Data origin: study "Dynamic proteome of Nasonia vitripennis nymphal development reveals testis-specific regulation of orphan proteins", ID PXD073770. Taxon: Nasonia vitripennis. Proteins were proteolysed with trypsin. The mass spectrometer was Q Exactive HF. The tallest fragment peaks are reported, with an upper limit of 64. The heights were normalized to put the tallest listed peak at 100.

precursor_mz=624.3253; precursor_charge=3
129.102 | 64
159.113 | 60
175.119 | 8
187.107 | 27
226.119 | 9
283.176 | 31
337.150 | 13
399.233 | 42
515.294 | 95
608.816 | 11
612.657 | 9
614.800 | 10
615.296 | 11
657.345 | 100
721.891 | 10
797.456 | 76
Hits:
#1 SVENKPSSGSTPGKPAATR (prob. 90%)
PTMs: none
Formula: C77H131N25O29
Theoretical neutral mass: 1869.9545 Da
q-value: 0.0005
Annotated peaks:
657.345 y14++
515.294 y5
797.456 y8
159.113 a2
399.233 y8++
283.176 internal PGK
187.107 b2
608.816 y13++
614.800 b13++
175.119 y1